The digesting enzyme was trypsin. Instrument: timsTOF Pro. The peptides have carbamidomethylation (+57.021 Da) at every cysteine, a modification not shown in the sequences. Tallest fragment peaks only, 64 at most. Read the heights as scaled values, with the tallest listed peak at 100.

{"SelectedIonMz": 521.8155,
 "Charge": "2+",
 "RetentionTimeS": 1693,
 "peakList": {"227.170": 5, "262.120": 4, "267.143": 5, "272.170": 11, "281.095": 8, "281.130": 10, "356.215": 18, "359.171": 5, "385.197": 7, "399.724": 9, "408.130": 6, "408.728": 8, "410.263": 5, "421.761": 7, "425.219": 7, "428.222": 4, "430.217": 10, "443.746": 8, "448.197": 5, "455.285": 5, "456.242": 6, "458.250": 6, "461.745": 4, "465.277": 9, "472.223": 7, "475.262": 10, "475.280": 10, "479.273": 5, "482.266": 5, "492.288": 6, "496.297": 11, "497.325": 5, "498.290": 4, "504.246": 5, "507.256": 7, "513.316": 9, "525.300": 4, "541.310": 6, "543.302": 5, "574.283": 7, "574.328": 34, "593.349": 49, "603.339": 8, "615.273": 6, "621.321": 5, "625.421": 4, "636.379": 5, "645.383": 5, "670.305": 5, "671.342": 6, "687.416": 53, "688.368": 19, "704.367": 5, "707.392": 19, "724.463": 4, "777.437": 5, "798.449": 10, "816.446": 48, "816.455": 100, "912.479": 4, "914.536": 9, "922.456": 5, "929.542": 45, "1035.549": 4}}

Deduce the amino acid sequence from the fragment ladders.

The precursor sits at m/z 521.8155 with charge 2+, so the neutral mass is 1041.616 Da.

The y series is read from the C-terminus and starts from water plus a proton (19.018):
y ion 475.262: +456.244 = residues left unassigned
y ion 574.328: +99.066 = V
y ion 687.416: +113.088 = L/I
y ion 816.455: +129.039 = E
y ion 929.542: +113.087 = L/I
Last y ion to whole peptide (MH+): 113.08 = L/I

b ions, from the N-terminus, starting at a proton (1.007):
b ion 356.215: +355.208 = residues left unassigned
b ion 724.463: +368.248 = residues left unassigned
Taking water and the last b ion from MH+ leaves 300.15 = residues left unassigned

Given the precursor mass, the b ion at 724.463 and the y ion at 475.262 break bonds that are 156.09 apart: R

Putting the steps together: LLELVR[300.15]. This is not a full sequence. L = Leu or Ile.

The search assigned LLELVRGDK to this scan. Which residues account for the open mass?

GDK weighs 300.143, for the gap of 300.15.
The peptide's calculated mass is 1041.618 Da.

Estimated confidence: 99%
Labelled peaks: 475.262 y4, 574.328 y5, 687.416 y6, 816.455 y7, 408.728 y7++, 929.542 y8, 465.277 y8++, 356.215 b3, 724.463 b6, 798.449 y7-H2O, 399.724 y7-H2O++, 428.222 int. VRGD, 455.285 int. LELV